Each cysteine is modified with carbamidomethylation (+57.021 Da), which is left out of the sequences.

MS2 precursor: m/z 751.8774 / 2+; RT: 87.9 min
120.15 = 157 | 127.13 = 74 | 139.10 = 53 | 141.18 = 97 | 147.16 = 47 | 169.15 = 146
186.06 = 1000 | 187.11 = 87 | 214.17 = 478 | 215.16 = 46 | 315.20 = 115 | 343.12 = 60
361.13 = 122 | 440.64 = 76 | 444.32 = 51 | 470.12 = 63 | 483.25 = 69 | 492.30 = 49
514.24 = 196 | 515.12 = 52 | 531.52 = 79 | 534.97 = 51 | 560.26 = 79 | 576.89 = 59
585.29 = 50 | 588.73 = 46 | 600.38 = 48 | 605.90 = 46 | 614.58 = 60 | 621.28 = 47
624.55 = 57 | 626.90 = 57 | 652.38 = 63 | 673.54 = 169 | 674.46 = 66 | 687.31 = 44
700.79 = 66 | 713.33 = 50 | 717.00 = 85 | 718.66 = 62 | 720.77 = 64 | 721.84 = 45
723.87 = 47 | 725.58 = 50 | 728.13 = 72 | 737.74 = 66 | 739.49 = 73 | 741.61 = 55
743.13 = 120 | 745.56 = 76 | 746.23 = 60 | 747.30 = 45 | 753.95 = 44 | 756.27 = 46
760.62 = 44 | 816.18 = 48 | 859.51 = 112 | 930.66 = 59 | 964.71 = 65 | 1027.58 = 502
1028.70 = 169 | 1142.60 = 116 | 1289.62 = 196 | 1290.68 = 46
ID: NVFDPAWLMNPAK
Confidence in the match: 99%
Other candidates: none in contention
Error: +1.0 ppm
Backbone bonds with an ion: 9 of 12
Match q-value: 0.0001
Measured neutral mass: 1501.740 Da
Order not shown by the fragments: N1-V2, M9-N10, P11-A12
Ion assignments:
mz,ion
120.15,imm. F
147.16,y1
186.06,a2
214.17,b2
315.20,y3
343.12,b3-H2O
361.13,b3
514.24,y9²⁺
560.26,y5
673.54,y6
674.46,y6 13C
743.13,prec-H2O²⁺
859.51,y7
930.66,y8
1027.58,y9
1028.70,y9 13C
1142.60,y10
1289.62,y11
1290.68,y11 13C

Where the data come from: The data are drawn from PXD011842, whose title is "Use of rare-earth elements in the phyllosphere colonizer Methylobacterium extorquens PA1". The specimen is from Methylorubrum extorquens PA1. Protein cleavage by trypsin. Fragmentation was carried out by HCD, with Orbitrap Fusion as the instrument. Fragments were measured at unit resolution, so match them within 0.5 m/z.